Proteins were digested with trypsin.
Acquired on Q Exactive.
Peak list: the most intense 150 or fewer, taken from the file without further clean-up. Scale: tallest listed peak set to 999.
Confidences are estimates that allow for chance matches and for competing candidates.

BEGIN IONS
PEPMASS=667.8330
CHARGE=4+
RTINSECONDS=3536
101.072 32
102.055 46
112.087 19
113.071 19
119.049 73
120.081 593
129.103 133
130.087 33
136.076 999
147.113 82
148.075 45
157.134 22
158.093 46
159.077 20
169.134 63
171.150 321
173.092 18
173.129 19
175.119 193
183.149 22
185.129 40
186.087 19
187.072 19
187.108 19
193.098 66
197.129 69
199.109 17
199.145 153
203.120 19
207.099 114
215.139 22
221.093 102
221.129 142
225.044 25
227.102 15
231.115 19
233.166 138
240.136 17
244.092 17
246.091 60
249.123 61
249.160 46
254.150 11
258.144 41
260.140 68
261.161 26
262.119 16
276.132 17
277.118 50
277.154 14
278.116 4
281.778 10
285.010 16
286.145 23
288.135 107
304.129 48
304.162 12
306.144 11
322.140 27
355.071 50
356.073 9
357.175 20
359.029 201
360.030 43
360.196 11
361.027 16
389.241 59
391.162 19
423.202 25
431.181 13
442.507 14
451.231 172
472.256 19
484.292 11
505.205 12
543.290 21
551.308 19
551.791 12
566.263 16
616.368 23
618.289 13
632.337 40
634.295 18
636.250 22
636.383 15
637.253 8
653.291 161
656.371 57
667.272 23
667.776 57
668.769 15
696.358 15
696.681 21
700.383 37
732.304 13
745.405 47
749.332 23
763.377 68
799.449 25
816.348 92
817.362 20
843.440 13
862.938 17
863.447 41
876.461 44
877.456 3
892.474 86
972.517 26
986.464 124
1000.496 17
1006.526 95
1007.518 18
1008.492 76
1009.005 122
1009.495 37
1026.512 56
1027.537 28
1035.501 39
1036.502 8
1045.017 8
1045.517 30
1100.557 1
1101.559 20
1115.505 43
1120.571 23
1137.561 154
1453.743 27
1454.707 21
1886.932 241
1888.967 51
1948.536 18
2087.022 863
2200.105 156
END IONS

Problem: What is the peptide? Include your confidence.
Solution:
1) YGTFIAEYNRPLKEGLYSDFER | confident, 99%

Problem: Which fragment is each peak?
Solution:
Imm-E	102.055
Imm-R-NH3	112.087
Imm-F	120.081
Imm-Y	136.076
IA-CO internal	157.134
y1-NH3	158.093
GT internal	159.077
y1	175.119
IA internal	185.129
EG internal	187.072
a2	193.098
b2	221.093
TF-CO internal	221.129
TF-H2O internal	231.115
FI-CO internal	233.166
KE-H2O internal	240.136
TF internal	249.123
LY-CO internal	249.160
KE internal	258.144
FI internal	261.161
FE internal	277.118
LY internal	277.154
YN internal	278.116
GTF-H2O internal	288.135
b3-H2O	304.129
y2	304.162
GTF internal	306.144
b3	322.140
y3	451.231
y4	566.263
y5	653.291
y6	816.348
y8	986.464
y16^2	1008.492
y17-NH3^2	1035.501
y18^2	1100.557
y9	1115.505
y12	1453.743
y15	1886.932
y17	2087.022
y18	2200.105
Further peaks fit a co-eluting peptide: VVMNFENIIEK (2+), giving y1 147.113, b2 199.145, y3 389.241, y5 616.368, y7 892.474, y8 1006.526, y9 1137.561